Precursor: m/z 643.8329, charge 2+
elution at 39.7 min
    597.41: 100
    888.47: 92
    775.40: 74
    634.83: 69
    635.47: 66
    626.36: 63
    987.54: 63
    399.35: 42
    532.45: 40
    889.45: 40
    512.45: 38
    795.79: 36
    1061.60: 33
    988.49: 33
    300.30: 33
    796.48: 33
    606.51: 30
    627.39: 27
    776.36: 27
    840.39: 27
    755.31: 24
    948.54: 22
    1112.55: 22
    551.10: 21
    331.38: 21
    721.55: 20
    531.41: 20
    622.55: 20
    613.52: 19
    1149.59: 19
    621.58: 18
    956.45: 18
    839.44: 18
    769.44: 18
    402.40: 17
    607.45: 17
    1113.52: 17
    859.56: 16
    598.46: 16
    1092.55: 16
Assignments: y8 at 888.47; y7 at 775.40; precursor-H2O 2+ at 634.83; y9 at 987.54; b4 at 399.35; y8 iso1 at 889.45; b5 at 512.45; y9 iso1 at 988.49; b3 at 300.30; y7 iso1 at 776.36; b11 at 1112.55; y10 2+ at 551.10; y3 at 331.38; y5 at 531.41; b9 at 956.45; y4 at 402.40; b11 iso1 at 1113.52
Candidate sequences:
1. DAIVIEDEAGVR (99%)
Modifications: none
Molecular formula: C54H91N15O21
Precursor error: -0.1 ppm
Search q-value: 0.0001
Species: Chlamydomonas reinhardtii
Measured neutral mass: 1285.651 Da
Residues whose order the peaks leave open: D1-A2, E6-D7, G10-V11

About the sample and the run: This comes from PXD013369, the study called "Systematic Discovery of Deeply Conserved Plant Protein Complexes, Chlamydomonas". The origin of the sample is Chlamydomonas reinhardtii. The sample: run type: fraction series; material: whole cells; fraction: 50. Digestion of the proteins employed trypsin. Fragmentation was carried out by CID. The fragment scans are low resolution (about ±0.5 m/z).